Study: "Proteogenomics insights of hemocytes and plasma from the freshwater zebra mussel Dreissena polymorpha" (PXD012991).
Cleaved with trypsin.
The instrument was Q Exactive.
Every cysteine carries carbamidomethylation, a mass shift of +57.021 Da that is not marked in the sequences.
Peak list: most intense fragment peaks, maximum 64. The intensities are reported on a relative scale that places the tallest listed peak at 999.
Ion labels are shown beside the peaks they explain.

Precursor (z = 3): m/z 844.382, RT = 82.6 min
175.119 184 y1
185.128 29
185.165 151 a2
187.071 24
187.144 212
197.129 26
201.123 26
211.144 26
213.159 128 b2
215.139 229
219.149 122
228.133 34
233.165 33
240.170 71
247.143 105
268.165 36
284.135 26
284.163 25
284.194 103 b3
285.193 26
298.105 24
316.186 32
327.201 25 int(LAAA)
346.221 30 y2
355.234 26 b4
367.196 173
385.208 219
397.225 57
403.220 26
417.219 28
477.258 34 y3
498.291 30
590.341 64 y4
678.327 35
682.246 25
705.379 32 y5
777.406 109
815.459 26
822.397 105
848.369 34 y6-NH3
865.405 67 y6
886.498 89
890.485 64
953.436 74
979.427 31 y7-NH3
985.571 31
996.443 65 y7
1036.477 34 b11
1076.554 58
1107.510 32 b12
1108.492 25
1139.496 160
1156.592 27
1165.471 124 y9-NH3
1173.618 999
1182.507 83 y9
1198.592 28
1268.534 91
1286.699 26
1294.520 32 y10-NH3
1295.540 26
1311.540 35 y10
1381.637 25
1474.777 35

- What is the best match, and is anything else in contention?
  VLAAAGSMGYDALEGEMCDLMK[+43.0058]R
Chance of being right: 0.90
Also possible: none close